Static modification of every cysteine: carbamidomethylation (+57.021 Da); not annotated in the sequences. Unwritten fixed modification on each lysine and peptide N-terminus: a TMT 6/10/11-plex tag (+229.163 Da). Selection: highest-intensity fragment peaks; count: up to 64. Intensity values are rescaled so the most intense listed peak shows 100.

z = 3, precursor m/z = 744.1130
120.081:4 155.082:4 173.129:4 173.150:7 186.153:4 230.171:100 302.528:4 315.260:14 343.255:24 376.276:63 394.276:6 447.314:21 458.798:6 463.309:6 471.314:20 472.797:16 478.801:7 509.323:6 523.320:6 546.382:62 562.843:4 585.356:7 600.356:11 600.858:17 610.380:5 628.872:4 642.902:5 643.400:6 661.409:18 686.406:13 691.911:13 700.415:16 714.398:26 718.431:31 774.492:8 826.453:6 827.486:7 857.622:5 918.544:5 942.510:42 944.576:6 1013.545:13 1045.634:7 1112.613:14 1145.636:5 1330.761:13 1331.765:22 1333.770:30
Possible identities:
  VKEETPGLSIGDVAK (firm)
Modified residues: only the fixed ones; Precursor error: -0.8 ppm; Explained intensity: 53%; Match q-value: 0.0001; Protein: High mobility group box 1a (hmgb1a, Q6NX86); Location: 112-126
Interpreted peaks: 230.171 = cleaved tag; 376.276 = y1; 447.314 = y2; 472.797 = b4++; 523.320 = b5++; 546.382 = y3; 562.843 = b6-H2O++; 600.356 = b7++; 600.858 = b7++ isotope; 643.400 = y4-H2O; 661.409 = y4; 700.415 = b9++; 718.431 = y5; 918.544 = y7; 944.576 = b4; 1045.634 = b5

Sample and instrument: Derived from Danio rerio. Experimental condition: material: liver; time: 21 days exposure. The protease here was trypsin. The mass spectrometer was Q Exactive.